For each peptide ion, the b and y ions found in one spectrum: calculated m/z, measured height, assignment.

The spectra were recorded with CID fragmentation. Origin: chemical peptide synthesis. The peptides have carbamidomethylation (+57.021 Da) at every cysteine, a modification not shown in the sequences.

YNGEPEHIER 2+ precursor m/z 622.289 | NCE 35
* 175.119, 1 y1
* 278.114, 13 b2
* 304.162, 4 y2
* 335.135, 6 b3
* 342.177, 1 y5(2+)
* 390.704, 10 y6(2+)
* 414.170, 1 b7(2+)
* 417.246, 5 y3
* 455.225, 1 y7(2+)
* 464.178, 13 b4
* 470.712, 1 b8(2+)
* 483.736, 16 y8(2+)
* 535.233, 1 b9(2+)
* 540.757, 10 y9(2+)
* 554.305, 8 y4
* 561.230, 1 b5
* 683.347, 2 y5
* 690.273, 2 b6
* 780.400, 100 y6
* 827.332, 3 b7
* 909.442, 4 y7
* 940.416, 4 b8
* 966.464, 19 y8
* 1069.458, 4 b9
* 1080.507, 1 y9

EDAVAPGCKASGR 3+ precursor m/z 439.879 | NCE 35
* 175.119, 1 y1
* 232.140, 1 y2
* 245.077, 1 b2
* 259.656, 1 y5(2+)
* 316.114, 1 b3
* 319.172, 1 y3
* 339.671, 1 y6(2+)
* 368.182, 1 y7(2+)
* 390.210, 1 y4
* 415.182, 1 b4
* 416.708, 31 y8(2+)
* 452.227, 100 y9(2+)
* 464.713, 1 b9(2+)
* 486.219, 1 b5
* 500.232, 2 b10(2+)
* 501.761, 7 y10(2+)
* 518.305, 1 y5
* 537.280, 5 y11(2+)
* 543.748, 1 b11(2+)
* 572.259, 1 b12(2+)
* 594.793, 1 y12(2+)
* 678.335, 1 y6
* 832.409, 1 y8
* 903.447, 1 y9
* 999.456, 1 b10
* 1086.488, 1 b11

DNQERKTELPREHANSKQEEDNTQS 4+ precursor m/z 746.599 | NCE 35
* 230.077, 2 b2
* 234.108, 2 y2
* 257.796, 1 b6(3+)
* 322.143, 1 b5(2+)
* 335.156, 2 y3
* 358.136, 1 b3
* 372.188, 1 b9(3+)
* 386.191, 1 b6(2+)
* 436.715, 1 b7(2+)
* 449.199, 2 y4
* 456.572, 1 b11(3+)
* 487.178, 2 b4
* 496.550, 1 y13(3+)
* 499.587, 1 b12(3+)
* 501.236, 1 b8(2+)
* 545.273, 3 b13(3+)
* 557.778, 2 b9(2+)
* 564.226, 1 y5
* 568.952, 5 b14(3+)
* 583.252, 1 y10(2+)
* 606.966, 7 b15(3+)
* 623.949, 1 y16(3+)
* 635.977, 5 b16(3+)
* 640.273, 1 y11(2+)
* 643.279, 1 b5
* 661.644, 6 y17(3+)
* 675.792, 6 y12(2+)
* 678.675, 13 b17(3+)
* 684.355, 100 b11(2+)
* 693.269, 84 y6
* 704.658, 2 y18(3+)
* 738.340, 75 y19(3+)
* 771.374, 3 b6
* 781.039, 1 y20(3+)
* 807.390, 9 b20(3+)
* 817.406, 4 b13(2+)
* 822.311, 2 y7
* 845.732, 38 b21(3+)
* 852.924, 4 b14(2+)
* 872.422, 4 b7
* 883.746, 84 b22(3+)
* 909.946, 2 b15(2+)
* 935.420, 4 y16(2+)
* 950.370, 2 y8
* 956.787, 1 y24(3+)
* 1001.465, 6 b8
* 1017.509, 3 b17(2+)
* 1056.483, 1 y18(2+)
* 1078.465, 1 y9
* 1081.538, 1 b18(2+)
* 1107.007, 1 y19(2+)
* 1114.549, 1 b9
* 1165.497, 1 y10
* 1171.054, 1 y20(2+)
* 1210.581, 1 b20(2+)
* 1211.601, 1 b10
* 1268.095, 1 b21(2+)
* 1279.540, 1 y11
* 1313.626, 1 y22(2+)
* 1325.116, 1 b22(2+)
* 1350.577, 1 y12

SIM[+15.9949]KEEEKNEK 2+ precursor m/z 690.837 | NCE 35
* 276.155, 31 y2
* 324.172, 2 y5(2+)
* 348.159, 18 b3
* 390.198, 32 y3
* 432.194, 2 b7(2+)
* 453.214, 9 y7(2+)
* 476.254, 10 b4
* 517.262, 4 y8(2+)
* 518.293, 73 y4
* 590.779, 100 y9(2+)
* 605.296, 25 b5
* 617.785, 44 b10(2+)
* 647.321, 64 y10(2+)
* 647.336, 64 y5
* 734.339, 25 b6
* 776.378, 48 y6
* 863.382, 69 b7
* 905.421, 62 y7
* 991.477, 46 b8
* 1033.516, 54 y8
* 1105.519, 2 b9
* 1180.551, 18 y9
* 1234.562, 12 b10

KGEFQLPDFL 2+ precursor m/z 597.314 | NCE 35
* 186.124, 1 b2
* 279.170, 12 y2
* 315.166, 1 b3
* 352.192, 1 b6(2+)
* 394.197, 1 y3
* 400.719, 1 b7(2+)
* 458.232, 1 b8(2+)
* 462.235, 5 b4
* 491.250, 83 y4
* 531.766, 36 b9(2+)
* 590.293, 7 b5
* 604.334, 9 y5
* 703.377, 100 b6
* 732.393, 3 y6
* 800.430, 3 b7
* 879.461, 1 y7
* 915.457, 25 b8
* 1008.504, 1 y8
* 1062.526, 15 b9
* 1065.525, 1 y9

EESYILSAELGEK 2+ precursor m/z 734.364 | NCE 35
* 259.092, 3 b2
* 276.155, 3 y2
* 333.177, 11 y3
* 346.124, 3 b3
* 367.190, 1 y7(2+)
* 446.261, 24 y4
* 480.274, 1 y9(2+)
* 509.188, 4 b4
* 561.806, 2 y10(2+)
* 575.304, 20 y5
* 605.322, 15 y11(2+)
* 622.272, 17 b5
* 646.341, 30 y6
* 669.843, 2 y12(2+)
* 733.373, 1 y7
* 822.388, 4 b7
* 846.457, 100 y8
* 893.425, 4 b8
* 959.541, 36 y9
* 1022.468, 4 b9
* 1122.604, 7 y10
* 1135.552, 4 b10
* 1192.573, 2 b11
* 1209.636, 14 y11
* 1321.616, 4 b12
* 1338.679, 1 y12

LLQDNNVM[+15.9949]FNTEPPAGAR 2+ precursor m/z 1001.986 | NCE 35
* 303.178, 2 y3
* 355.234, 1 b3
* 374.215, 1 y4
* 456.730, 1 y9(2+)
* 470.261, 1 b4
* 471.267, 3 y5
* 568.320, 100 y6
* 584.304, 1 b5
* 603.782, 1 y11(2+)
* 653.316, 1 y12(2+)
* 697.363, 7 y7
* 698.347, 3 b6
* 767.359, 1 y14(2+)
* 797.415, 4 b7
* 798.410, 7 y8
* 824.873, 1 y15(2+)
* 888.902, 3 y16(2+)
* 912.453, 8 y9
* 944.451, 4 b8
* 945.444, 2 y17(2+)
* 1059.522, 10 y10
* 1091.519, 3 b9
* 1205.562, 3 b10
* 1206.557, 17 y11
* 1305.626, 5 y12
* 1306.610, 5 b11
* 1419.669, 9 y13
* 1435.652, 42 b12
* 1532.705, 1 b13
* 1533.711, 3 y14
* 1629.758, 1 b14
* 1648.738, 2 y15
* 1700.795, 2 b15
* 1757.816, 1 b16
* 1776.797, 1 y16
* 1828.853, 2 b17

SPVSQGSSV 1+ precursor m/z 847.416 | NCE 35
* 284.160, 12 b3
* 349.172, 4 y4
* 371.193, 5 b4
* 477.230, 32 y5
* 499.251, 50 b5
* 556.273, 31 b6
* 564.262, 100 y6
* 643.305, 39 b7
* 663.331, 68 y7
* 730.337, 44 b8
* 760.384, 23 y8

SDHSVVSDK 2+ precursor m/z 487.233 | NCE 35
* 147.113, 4 y1
* 203.066, 3 b2
* 214.082, 1 b4(2+)
* 262.140, 4 y2
* 274.158, 1 y5(2+)
* 313.151, 2 b6(2+)
* 340.125, 12 b3
* 349.172, 17 y3
* 356.667, 1 b7(2+)
* 386.203, 100 y7(2+)
* 427.157, 7 b4
* 443.717, 10 y8(2+)
* 448.240, 17 y4
* 526.226, 8 b5
* 547.309, 12 y5
* 625.294, 14 b6
* 634.341, 39 y6
* 712.326, 4 b7
* 771.400, 10 y7
* 827.353, 12 b8
* 886.427, 1 y8

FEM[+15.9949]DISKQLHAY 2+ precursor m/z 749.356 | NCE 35
* 253.118, 2 y2
* 277.118, 8 b2
* 380.211, 1 y6(2+)
* 390.177, 17 y3
* 424.154, 5 b3
* 434.199, 1 b7(2+)
* 480.269, 2 y8(2+)
* 498.229, 1 b8(2+)
* 503.261, 7 y4
* 539.181, 15 b4
* 611.300, 34 y10(2+)
* 623.300, 85 b10(2+)
* 631.320, 8 y5
* 652.265, 14 b5
* 658.819, 100 b11(2+)
* 675.822, 5 y11(2+)
* 739.297, 9 b6
* 759.415, 9 y6
* 846.447, 39 y7
* 867.392, 2 b7
* 959.531, 13 y8
* 995.450, 6 b8
* 1074.558, 8 y9
* 1108.534, 24 b9
* 1221.593, 3 y10
* 1245.593, 3 b10
* 1316.630, 1 b11
* 1350.636, 1 y11

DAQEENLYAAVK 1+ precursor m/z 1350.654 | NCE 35
* 388.255, 4 y4
* 444.173, 1 b4
* 551.319, 30 y5
* 573.215, 9 b5
* 664.403, 14 y6
* 687.258, 11 b6
* 778.446, 27 y7
* 800.342, 47 b7
* 907.488, 27 y8
* 963.405, 33 b8
* 1034.443, 47 b9
* 1036.531, 13 y9
* 1105.480, 70 b10
* 1164.589, 8 y10
* 1204.548, 50 b11
* 1235.627, 100 y11